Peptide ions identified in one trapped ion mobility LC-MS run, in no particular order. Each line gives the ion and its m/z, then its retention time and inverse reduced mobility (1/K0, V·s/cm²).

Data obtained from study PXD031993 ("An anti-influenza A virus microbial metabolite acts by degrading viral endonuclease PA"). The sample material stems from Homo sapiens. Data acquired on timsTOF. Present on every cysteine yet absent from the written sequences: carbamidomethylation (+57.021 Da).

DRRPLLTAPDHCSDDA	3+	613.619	17.7	0.837
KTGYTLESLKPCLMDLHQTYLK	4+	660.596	55.8	0.957